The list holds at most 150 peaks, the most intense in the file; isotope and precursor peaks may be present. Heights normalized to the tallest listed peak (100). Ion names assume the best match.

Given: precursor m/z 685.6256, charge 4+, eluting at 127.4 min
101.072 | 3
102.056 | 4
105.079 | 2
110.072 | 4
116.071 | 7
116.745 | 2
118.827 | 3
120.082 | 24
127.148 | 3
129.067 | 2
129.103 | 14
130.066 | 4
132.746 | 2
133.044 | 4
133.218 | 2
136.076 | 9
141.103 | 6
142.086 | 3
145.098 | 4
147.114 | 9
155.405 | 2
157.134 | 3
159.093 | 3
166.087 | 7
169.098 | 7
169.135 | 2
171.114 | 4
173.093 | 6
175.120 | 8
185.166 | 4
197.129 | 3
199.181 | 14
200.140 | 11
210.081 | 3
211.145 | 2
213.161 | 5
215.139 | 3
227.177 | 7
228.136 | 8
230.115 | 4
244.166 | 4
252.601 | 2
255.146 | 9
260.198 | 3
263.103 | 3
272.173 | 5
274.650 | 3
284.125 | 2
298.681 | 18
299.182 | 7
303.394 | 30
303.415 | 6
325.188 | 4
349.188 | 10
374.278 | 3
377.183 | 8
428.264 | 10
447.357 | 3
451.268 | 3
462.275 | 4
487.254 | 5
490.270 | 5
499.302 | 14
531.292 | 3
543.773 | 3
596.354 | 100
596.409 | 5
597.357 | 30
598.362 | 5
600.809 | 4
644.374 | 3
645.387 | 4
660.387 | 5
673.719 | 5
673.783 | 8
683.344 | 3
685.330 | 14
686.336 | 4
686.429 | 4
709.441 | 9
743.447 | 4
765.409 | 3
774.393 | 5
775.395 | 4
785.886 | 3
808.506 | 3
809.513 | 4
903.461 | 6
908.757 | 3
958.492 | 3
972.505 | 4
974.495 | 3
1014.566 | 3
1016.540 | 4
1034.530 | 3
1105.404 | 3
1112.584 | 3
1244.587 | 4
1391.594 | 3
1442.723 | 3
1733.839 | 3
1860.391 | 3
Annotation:
mz,ion
175.12,y1 +R
272.17,y2 +P
428.26,y4 +GV
499.30,y5 +A
596.35,y6 +P
298.68,y6(2+)
709.44,y7 +I
808.51,y8 +V
173.09,b2 +TA
230.12,b3 +G
377.18,b4 +F
490.27,b5 +I
974.50,b10
1733.84,b18
255.15,y2-17
1112.58,b23-17(2+)
145.10,a2
349.19,a4
462.28,a5
228.14,AGV internal
325.19,PAGV internal
101.07,imm(Q)
120.08,imm(F)
299.18,y6(2+) 13C
597.36,y6 13C
598.36,y6 13C2
809.51,y8 13C
Suggested sequence: TAGFIGADQLGDSLKGSDVVVIPAGVPR [strong]
Modified residues: none | Chemical formula: C121H199N33O39 | Monoisotopic mass: 2738.4603 Da | Precursor mass error: +4.7 ppm | Bonds covered: 13 of 27 | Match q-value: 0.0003 | Precursor neutral mass: 2738.473 Da

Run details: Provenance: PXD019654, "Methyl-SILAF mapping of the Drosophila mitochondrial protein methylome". Species sampled: Drosophila melanogaster. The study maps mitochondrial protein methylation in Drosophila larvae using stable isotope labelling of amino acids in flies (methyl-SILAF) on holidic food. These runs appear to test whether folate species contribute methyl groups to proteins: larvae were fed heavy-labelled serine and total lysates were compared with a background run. Digestion: trypsin. Ions fragmented via HCD.